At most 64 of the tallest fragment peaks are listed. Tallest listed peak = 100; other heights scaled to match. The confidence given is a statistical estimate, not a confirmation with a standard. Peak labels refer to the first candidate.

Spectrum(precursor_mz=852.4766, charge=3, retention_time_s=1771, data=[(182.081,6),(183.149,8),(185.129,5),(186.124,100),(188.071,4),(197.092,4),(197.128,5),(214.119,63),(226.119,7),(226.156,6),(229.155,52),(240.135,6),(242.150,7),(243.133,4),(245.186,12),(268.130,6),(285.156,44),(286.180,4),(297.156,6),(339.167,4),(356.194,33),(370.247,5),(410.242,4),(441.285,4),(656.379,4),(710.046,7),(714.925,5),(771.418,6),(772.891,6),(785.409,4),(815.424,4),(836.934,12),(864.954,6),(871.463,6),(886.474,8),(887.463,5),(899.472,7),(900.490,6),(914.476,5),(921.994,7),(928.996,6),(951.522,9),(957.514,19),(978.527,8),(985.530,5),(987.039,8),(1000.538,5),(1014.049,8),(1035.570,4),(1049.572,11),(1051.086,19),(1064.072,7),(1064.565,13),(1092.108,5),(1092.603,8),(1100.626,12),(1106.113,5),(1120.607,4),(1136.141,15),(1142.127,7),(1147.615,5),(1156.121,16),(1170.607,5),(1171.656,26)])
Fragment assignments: y2 +IL (245.186); y12 2+ (714.925); y17 2+ (951.522); y18 2+ +A (987.039); y19 2+ +K (1051.086); y20 2+ +V (1100.626); y21 2+ +A (1136.141); y22 2+ +A (1171.656); b2 +NV (214.119); b3 +A (285.156); b4 +A (356.194); b20 2+ (1064.072); b21 2+ +I (1120.607); b22 2+ +A (1156.121); y18-NH3 2+ (978.527); y20-NH3 2+ (1092.108); b2-NH3 (197.092); b3-NH3 (268.130); b4-NH3 (339.167); b22-NH3 2+ (1147.615); a2 (186.124); int. IA (185.129); int. APG (226.119); int. VAA (242.150); int. LE (243.133); int. AAVK (370.247); b20 2+ 13C (1064.565); y20-NH3 2+ 13C (1092.603)
What it could be: {"NVAAVKAPGFGDRRKAMLEDIAIL": "strong"}
Molecular formula: C113H191N33O32S; Monoisotopic mass: 2554.4054 Da; Precursor mass error: +1.0 ppm; Matched intensity: 62%; Bond coverage: 10 of 23; Taxon: Nitrospira moscoviensis; Neutral mass: 2554.408 Da; Residues whose order the peaks leave open: N1-V2, P8-D12, R13-D20

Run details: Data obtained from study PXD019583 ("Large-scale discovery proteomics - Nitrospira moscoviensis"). Sample: Nitrospira moscoviensis. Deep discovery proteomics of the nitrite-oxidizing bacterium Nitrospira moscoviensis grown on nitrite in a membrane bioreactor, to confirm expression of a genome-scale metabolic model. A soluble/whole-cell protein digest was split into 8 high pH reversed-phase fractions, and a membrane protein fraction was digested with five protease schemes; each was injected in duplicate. Experimental condition: strain: M-1; genome: NZ_CP011801.1; material: cells; medium: NOB mineral salts medium with nitrite; setting: membrane bioreactor, steady state; extract: membrane protein fraction (DDM solubilised). Digestion protease: chymotrypsin. Mass spectrometer: Q Exactive.